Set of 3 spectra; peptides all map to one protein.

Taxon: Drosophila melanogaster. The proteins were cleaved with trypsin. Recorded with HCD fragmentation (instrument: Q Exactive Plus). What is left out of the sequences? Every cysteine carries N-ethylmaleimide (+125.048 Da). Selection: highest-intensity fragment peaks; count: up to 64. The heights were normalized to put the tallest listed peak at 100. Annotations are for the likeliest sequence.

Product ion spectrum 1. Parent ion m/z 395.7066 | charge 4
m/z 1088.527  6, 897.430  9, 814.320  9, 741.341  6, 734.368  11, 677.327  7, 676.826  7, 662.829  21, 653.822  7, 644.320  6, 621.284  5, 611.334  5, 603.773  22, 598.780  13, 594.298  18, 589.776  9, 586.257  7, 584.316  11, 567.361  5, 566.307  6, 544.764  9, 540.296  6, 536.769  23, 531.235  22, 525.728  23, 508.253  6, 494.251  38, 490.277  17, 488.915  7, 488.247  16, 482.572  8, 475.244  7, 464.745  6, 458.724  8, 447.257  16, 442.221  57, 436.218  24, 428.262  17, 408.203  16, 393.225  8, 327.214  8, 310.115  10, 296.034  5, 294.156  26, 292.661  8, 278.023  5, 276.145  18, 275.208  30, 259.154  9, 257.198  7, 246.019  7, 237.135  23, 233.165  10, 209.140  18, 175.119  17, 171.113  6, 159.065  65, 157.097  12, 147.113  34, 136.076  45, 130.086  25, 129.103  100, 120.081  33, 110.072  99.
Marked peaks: 147.113 [y1+], 275.208 [y2+], 447.257 [y4+], 584.316 [y5+], 292.661 [y5++], 1088.527 [y8+], 544.764 [y8++], 594.298 [y9++], 662.829 [y10++], 442.221 [y10+++], 475.244 [y11+++], 494.251 [y12+++], 157.097 [b2+], 393.225 [b4+], 130.086 [y1-NH3+], 257.198 [y2-H2O+], 566.307 [y5-H2O+], 653.822 [y10-H2O++], 129.103 [a2+], 209.140 [int VH-CO], 237.135 [int VH], 294.156 [int GVH], 310.115 [int HGD], 110.072 [immonium H], 136.076 [immonium Y]
Peptide: VGVHVCLYHGDKK
Confidence: 99%

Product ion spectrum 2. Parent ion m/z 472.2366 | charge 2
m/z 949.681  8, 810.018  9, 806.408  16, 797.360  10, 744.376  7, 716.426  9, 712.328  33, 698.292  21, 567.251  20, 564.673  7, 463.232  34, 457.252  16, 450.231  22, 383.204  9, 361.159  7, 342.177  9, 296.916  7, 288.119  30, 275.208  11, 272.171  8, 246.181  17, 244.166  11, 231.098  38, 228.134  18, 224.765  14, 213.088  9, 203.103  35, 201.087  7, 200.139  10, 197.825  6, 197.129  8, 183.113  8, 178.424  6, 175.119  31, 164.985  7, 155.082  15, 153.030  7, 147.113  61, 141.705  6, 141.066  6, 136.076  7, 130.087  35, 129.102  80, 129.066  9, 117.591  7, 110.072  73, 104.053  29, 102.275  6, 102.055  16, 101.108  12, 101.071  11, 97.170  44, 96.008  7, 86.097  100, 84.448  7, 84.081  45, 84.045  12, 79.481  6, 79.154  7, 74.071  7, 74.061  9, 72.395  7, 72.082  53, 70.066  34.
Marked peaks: 147.113 [y1+], 246.181 [y2+], 806.408 [y7+], 567.251 [b5+], 698.292 [b6+], 797.360 [b7+], 129.102 [y1-H2O+], 130.087 [y1-NH3+], 463.232 [precursor-H2O++], 72.082 [immonium V], 84.081 [immonium K-NH3], 86.097 [immonium L/I], 101.108 [immonium K], 104.053 [immonium M], 110.072 [immonium H]
Peptide: HSDNIMVK
Confidence: 90%

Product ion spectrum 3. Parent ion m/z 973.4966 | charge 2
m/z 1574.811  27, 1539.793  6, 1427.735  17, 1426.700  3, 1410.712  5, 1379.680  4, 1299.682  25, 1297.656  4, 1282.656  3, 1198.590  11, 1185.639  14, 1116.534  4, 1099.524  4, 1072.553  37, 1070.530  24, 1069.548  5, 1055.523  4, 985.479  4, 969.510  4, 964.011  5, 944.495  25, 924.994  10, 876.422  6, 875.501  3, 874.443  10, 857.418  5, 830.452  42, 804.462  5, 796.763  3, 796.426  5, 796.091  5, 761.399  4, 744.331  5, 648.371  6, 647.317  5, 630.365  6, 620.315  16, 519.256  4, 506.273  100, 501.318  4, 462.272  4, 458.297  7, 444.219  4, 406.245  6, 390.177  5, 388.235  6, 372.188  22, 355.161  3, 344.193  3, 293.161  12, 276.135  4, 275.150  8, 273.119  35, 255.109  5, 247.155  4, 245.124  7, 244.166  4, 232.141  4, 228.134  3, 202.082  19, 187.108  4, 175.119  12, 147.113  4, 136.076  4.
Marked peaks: 175.119 [y1+], 506.273 [y4+], 620.315 [y5+], 830.452 [y7+], 944.495 [y8+], 1072.553 [y9+], 1185.639 [y10+], 1299.682 [y11+], 1427.735 [y12+], 1574.811 [y13+], 202.082 [b2+], 273.119 [b3+], 372.188 [b4+], 519.256 [b5+], 647.317 [b6+], 874.443 [b8+], 1116.534 [b10+], 1055.523 [y9-NH3+], 1282.656 [y11-NH3+], 1410.712 [y12-NH3+], 255.109 [b3-H2O+], 355.161 [b4-NH3+], 744.331 [b7-NH3+], 857.418 [b8-NH3+], 985.479 [b9-NH3+], 1099.524 [b10-NH3+], 245.124 [a3+], 344.193 [a4+], 228.134 [int NI], 276.135 [int FQ], 390.177 [int FQN]
Peptide: NSAVFQNIQNPLNPSFR
Confidence: 99%

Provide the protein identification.
phosphatidylinositol 3-kinase (Pi3K92E, H1ZY88).

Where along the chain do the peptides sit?
VGVHVCLYHGDKK (368-380), NSAVFQNIQNPLNPSFR (767-783), HSDNIMVK (938-945).

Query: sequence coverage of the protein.
Residues covered: 38; residues in the protein: 1088; coverage: 3%.